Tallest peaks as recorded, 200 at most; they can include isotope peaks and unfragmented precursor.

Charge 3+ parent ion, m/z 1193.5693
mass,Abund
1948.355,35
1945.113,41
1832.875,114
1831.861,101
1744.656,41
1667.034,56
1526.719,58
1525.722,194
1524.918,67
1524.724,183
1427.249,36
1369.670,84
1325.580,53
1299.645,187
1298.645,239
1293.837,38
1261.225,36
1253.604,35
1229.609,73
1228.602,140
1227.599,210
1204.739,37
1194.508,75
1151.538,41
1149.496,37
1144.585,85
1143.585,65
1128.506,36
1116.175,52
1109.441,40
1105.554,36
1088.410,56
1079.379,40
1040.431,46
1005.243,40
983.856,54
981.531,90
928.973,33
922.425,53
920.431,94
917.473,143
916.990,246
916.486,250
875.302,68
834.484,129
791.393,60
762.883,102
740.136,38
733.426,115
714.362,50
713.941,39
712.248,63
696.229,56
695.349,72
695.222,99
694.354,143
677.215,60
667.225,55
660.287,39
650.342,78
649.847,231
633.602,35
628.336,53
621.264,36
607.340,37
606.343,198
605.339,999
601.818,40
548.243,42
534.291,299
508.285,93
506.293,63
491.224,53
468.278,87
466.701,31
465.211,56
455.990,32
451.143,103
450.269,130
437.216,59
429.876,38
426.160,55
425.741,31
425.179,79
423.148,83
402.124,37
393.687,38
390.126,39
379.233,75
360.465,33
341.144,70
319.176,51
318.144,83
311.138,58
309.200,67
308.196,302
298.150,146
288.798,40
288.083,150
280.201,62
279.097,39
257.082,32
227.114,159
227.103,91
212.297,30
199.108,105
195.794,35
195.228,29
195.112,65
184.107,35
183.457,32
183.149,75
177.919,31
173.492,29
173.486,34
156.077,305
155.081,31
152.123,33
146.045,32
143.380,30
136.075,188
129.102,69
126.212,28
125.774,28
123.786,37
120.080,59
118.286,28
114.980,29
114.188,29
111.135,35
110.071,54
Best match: GDDYFNYNVQQTSTNPPLPEPGYFTKPPIAAH
Confidence: probable, 90%
PTMs: none
Molecular formula: C164H232N40O51
Matched intensity: 49%
Backbone bonds with an ion: 17 of 31
Protein match: E3 SUMO-protein ligase RanBP2 (RANBP2, P49792)
Taxon: Homo sapiens
Fragment assignments: y1 156.077, y2 227.114, y3 298.150, y5 508.285, y6 605.339, y7 733.426, y8 834.484, y9 981.531, y12^2 649.847, y13^2 714.362, y14^2 762.883, y17^2 916.486, b3 288.083, b4 451.143, b6 712.248, b7 875.302, b9 1088.410, b6-NH3 695.222, a4 423.148, PPL internal 308.196, PGY internal 318.144, PPIA internal 379.233, YFN internal 425.179, PPIAA internal 450.269, PGYF internal 465.211, NYNV internal 491.224, PPLPE internal 534.291, PGYFTK internal 694.354, imm. H 110.071, imm. F 120.080, imm. Y 136.075, PPL internal M+1 309.200, y6 M+1 606.343, b6-NH3 M+1 696.229, y17^2 M+1 916.990

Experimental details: organism=Homo sapiens. The sample: clinical group: histologically normal; time: adult; material: CD8+ T cells; extract: basic reversed-phase peptide fractionation; method: basic reversed-phase fractionation, LTQ Orbitrap Elite; fraction: 19. Peptides were fragmented with HCD.